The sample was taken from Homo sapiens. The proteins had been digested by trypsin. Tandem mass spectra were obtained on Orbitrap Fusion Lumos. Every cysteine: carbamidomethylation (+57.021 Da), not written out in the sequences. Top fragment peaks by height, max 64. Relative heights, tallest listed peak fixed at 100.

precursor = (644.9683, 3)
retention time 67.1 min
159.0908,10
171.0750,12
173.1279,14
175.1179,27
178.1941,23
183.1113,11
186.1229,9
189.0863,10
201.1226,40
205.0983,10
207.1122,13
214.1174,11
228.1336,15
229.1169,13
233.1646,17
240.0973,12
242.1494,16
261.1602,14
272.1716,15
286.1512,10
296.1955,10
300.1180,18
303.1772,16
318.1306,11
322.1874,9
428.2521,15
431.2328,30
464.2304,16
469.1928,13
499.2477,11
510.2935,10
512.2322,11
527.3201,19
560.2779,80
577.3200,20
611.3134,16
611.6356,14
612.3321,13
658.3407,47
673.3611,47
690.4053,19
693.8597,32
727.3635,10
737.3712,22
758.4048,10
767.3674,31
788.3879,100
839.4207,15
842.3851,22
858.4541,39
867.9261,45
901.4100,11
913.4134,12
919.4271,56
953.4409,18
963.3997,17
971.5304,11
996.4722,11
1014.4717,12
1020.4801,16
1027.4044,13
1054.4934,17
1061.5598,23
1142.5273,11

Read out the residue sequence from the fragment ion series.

At charge 3+, a precursor m/z of 644.9683 gives a neutral mass of 1931.883 Da.

The y series is read from the C-terminus and starts from water plus a proton (19.018):
y1 175.1179: +156.1001 = R
y2 303.1772: +128.0593 = Q
y3 431.2328: +128.0556 = Q
y4 560.2779: +129.0451 = E
y5 673.3611: +113.0832 = L/I
y6 788.3879: +115.0268 = D
y7 919.4271: +131.0392 = M
y8 1020.4801: +101.0530 = T
From the final y ion to the full peptide (MH+): 912.41 = an unread stretch

b ions, from the N-terminus, starting at a proton (1.007):
b2 242.1494: +241.1421 = possibly L/I + Q (order not shown)
b4 499.2477: +257.0983 = possibly A + W, or C(+57.02) + P, or E + Q (order not shown)
b5 612.3321: +113.0844 = L/I
b6 727.3635: +115.0314 = D
b7 842.3851: +115.0216 = D
b8 913.4134: +71.0283 = A
b9 1014.4717: +101.0583 = T

Together the steps give [gap 241.1421][gap 257.0983]LDDATMDLEQQR, with each open stretch written as its mass. L is written for L/I.

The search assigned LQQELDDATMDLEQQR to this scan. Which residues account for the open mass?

241.1421 Da is LQ, whose residues add up to 241.143.
257.0983 Da is QE, whose residues add up to 257.101.
Total: 1931.889 Da calculated, 1931.883 Da from the precursor.

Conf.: 99%
Ion assignments: y1 175.1179 | b2 242.1494 | y2-NH3 286.1512 | y2 303.1772 | y3 431.2328 | b4 499.2477 | y4 560.2779 | b5 612.3321 | y5 673.3611 | b6 727.3635 | y6 788.3879 | b7 842.3851 | y7-H2O 901.4100 | b8 913.4134 | y7 919.4271 | b9-H2O 996.4722 | b9 1014.4717 | y8 1020.4801